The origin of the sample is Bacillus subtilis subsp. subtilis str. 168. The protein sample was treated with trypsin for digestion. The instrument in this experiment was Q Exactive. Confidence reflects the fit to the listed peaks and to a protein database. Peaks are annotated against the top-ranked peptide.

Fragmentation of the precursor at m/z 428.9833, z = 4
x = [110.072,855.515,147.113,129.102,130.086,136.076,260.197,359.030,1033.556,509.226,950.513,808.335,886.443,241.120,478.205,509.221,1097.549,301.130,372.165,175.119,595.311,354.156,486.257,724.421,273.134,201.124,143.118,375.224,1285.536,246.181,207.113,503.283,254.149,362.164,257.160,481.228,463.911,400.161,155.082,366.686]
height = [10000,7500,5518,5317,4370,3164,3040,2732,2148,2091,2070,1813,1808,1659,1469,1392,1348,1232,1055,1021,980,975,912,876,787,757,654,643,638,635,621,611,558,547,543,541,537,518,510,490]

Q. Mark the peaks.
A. y1 at 147.113, y2 at 260.197, y3 at 375.224, y4 at 503.283, b6 at 724.421, b8 at 950.513, b9 at 1097.549, y1-H2O at 129.102, y1-NH3 at 130.086, y4-NH3 at 486.257, b9-CH4SO at 1033.556

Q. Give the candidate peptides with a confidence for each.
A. RGRKPEPEM[Oxidation]LQDLK
Confidence: very high, 99%

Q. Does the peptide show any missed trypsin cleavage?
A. 2 skipped, after R1 and R3.